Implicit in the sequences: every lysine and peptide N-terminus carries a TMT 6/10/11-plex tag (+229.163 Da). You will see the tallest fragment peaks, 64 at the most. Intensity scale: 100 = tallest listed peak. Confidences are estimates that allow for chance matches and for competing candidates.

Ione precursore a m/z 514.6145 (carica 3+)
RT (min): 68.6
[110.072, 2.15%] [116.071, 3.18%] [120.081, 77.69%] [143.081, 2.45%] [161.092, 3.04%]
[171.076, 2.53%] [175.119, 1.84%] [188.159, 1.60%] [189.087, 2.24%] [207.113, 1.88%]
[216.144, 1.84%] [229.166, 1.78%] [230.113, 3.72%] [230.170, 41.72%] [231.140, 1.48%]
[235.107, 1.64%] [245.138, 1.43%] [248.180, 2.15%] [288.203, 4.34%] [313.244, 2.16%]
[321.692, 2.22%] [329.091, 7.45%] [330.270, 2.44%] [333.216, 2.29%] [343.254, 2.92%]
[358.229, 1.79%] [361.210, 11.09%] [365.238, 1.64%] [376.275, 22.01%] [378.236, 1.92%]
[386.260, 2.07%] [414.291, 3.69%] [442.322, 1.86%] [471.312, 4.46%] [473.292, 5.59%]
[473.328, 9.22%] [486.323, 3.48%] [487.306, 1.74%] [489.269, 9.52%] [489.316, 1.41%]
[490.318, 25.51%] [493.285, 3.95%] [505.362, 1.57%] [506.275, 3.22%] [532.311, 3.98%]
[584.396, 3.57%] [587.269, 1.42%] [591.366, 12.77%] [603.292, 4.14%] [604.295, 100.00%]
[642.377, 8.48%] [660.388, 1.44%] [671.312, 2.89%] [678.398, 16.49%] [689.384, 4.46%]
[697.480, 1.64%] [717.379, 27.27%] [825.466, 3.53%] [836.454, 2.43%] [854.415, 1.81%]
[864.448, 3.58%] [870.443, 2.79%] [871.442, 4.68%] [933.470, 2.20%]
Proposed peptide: MQDLFSTNK
How sure: firm
Modifications: only the fixed ones
Error: -7.0 ppm
Explained intensity: 76%
Cleavages seen: 8 of 8
Source protein: Nebulin (NEB, F6U1P4)
Position in protein: 88-96
Protein's organism: Equus caballus
Observed mass: 1540.822 Da
Stretches of unproven order: none
Matched peaks:
- 604.295: b3
- 120.081: imm(F)
- 230.170: intact tag
- 717.379: b4
- 490.318: y2
- 376.275: y1
- 678.398: y4
- 591.366: y3
- 361.210: b1
- 489.269: b2
- 473.292: y2-NH3
- 689.384: a4
- 864.448: b5
- 825.466: y5
- 161.092: ST-CO internal
- 171.076: ST-H2O internal
- 836.454: a5
- 333.216: a1
- 189.087: ST internal
- 933.470: b6-H2O
- 207.113: FS-CO internal
- 235.107: FS internal
- 660.388: y4-H2O
- 587.269: b3-NH3

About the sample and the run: Species of origin: Equus caballus. Recorded for this sample: strain: Warmblood; material: gluteus medius muscle; mixed groups: myofibrillar myopathy and control horses in one TMT10 set; extract: RIPA buffer protein extract, tryptic peptides. Proteins were digested with trypsin. The measurements were made on Q Exactive HF.